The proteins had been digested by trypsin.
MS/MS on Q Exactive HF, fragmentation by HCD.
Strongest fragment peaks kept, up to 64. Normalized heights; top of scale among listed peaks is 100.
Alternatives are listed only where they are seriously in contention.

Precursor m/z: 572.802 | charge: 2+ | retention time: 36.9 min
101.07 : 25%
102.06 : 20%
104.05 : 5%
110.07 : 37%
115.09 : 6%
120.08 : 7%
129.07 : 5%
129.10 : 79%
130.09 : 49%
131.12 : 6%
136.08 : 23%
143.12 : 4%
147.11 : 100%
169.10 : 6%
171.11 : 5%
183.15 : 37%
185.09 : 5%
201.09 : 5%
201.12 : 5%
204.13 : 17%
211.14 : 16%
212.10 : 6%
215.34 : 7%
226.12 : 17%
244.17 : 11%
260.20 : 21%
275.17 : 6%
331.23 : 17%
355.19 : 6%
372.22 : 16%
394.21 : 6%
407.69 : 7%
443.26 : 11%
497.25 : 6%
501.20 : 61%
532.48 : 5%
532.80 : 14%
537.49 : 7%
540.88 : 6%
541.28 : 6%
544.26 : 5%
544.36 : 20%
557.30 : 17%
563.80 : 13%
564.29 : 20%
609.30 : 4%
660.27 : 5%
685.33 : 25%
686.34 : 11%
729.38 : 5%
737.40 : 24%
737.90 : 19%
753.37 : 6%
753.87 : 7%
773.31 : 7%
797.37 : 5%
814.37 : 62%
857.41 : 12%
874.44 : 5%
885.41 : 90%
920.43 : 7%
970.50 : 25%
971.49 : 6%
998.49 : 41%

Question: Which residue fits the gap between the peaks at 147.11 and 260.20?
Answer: That is a gap of 113.09, so it matches leucine or isoleucine (L/I) (residue mass 113.08).

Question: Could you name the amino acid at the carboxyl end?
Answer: The residue is lysine (K).

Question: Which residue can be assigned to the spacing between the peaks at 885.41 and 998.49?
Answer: Gap 113.08: leucine or isoleucine (L/I), residue mass 113.08.

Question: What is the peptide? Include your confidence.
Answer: NRDDALEAIK
How sure: 99%
Not ruled out: none found

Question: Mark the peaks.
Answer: 102.06 = Imm-E | 129.10 = y1-H2O | 130.09 = y1-NH3 | 147.11 = y1 | 201.09 = internal EA | 260.20 = y2 | 331.23 = y3 | 407.69 = b7²⁺ | 501.20 = b4 | 563.80 = p-H2O²⁺ | 564.29 = p-NH3²⁺ | 685.33 = b6 | 814.37 = b7 | 857.41 = a8 | 874.44 = y8 | 885.41 = b8 | 970.50 = a9 | 998.49 = b9

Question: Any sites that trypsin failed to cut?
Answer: 1 in total, after R2.